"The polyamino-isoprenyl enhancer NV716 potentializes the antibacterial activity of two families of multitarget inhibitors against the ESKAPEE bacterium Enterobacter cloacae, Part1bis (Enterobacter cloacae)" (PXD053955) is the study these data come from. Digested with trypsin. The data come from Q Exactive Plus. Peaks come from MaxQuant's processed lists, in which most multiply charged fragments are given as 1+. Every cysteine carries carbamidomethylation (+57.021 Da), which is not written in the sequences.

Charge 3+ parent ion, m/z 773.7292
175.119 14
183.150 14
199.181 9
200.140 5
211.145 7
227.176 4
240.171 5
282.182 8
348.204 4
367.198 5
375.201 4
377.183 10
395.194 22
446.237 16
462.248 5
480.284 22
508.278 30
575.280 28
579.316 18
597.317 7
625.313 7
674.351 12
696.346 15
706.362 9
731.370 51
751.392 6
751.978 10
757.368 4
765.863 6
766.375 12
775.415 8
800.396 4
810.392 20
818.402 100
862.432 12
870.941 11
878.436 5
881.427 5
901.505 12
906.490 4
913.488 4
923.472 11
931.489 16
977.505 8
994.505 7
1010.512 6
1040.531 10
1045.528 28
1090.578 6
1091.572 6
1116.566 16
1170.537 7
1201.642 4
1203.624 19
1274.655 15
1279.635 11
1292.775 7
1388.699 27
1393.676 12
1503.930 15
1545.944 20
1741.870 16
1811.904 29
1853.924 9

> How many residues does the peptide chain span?
Peptide length = 22 residues.

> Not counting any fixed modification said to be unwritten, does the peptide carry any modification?
Yes, this peptide has cyclisation to pyroglutamate on the N-terminus.

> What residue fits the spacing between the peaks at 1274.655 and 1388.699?
gap=114.044; residue=asparagine (N); residue mass=114.043

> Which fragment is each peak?
175.119 -> y1; 183.150 -> internal-PL-CO; 211.145 -> internal-PL; 282.182 -> internal-PLA; 348.204 -> internal-PLH; 367.198 -> a4; 375.201 -> y3; 377.183 -> b4-H2O; 395.194 -> b4; 446.237 -> y4; 462.248 -> internal-PLHN; 480.284 -> a5; 508.278 -> b5; 575.280 -> y5; 579.316 -> b6; 625.313 -> internal-PLHNY; 674.351 -> y6; 696.346 -> internal-PLHNYA; 731.370 -> y7; 751.392 -> b14 2+; 765.863 -> y14 2+; 800.396 -> y8-H2O; 818.402 -> y8; 862.432 -> y16-NH3 2+; 870.941 -> y16 2+; 931.489 -> y9; 1045.528 -> y10; 1116.566 -> y11; 1203.624 -> b11; 1274.655 -> b12; 1279.635 -> y12; 1388.699 -> b13; 1393.676 -> y13; 1811.904 -> y17

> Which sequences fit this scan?
[Gln->pyro-Glu]-QVSPLAPLHNYANLSGVEAAER
Probability correct: 0.99
Not ruled out: none

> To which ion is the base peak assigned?
The peak at m/z 818.402 is the ion y8, which here means the last 8 residues (SGVEAAER), charge 1+.

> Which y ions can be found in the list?
y1, y3, y4, y5, y6, y7, y8, y9, y10, y11, y12, y13, y14, y16 and y17.